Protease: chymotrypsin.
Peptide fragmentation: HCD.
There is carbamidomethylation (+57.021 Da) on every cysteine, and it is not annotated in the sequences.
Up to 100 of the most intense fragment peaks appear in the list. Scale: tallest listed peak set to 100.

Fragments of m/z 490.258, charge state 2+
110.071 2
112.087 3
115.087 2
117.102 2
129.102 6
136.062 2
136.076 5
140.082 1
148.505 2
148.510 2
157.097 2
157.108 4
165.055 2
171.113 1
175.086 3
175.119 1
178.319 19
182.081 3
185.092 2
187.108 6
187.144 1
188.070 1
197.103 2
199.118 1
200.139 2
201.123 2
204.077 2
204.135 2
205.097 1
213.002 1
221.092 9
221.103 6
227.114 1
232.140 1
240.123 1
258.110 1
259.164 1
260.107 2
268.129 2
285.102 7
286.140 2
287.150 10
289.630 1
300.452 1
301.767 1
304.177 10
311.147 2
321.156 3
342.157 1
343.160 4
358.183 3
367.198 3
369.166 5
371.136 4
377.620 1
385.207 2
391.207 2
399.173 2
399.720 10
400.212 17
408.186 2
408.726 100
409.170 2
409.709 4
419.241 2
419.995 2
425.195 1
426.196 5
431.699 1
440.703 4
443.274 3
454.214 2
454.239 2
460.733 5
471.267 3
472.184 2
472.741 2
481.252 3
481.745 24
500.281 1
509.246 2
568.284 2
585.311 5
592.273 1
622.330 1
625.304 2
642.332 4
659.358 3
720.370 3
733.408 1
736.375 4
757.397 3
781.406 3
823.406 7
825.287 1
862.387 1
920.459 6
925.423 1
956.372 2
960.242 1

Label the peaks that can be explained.
112.087: Imm-R-17
136.076: Imm-Y
182.081: y1
227.114: b2-17
321.156: y2-17
358.183: b3
391.207: b7-17^2
399.720: b7^2
443.274: a4
454.239: b4-17
471.267: b4
481.252: precursor-18^2
481.745: precursor-17^2
509.246: y4
568.284: b5-17
585.311: b5
622.330: y5
625.304: b6-17
642.332: b6
736.375: y6
781.406: b7-17
823.406: y7

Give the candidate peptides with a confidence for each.
RSNLNGRY
Probability correct: 99%
Could also be: none found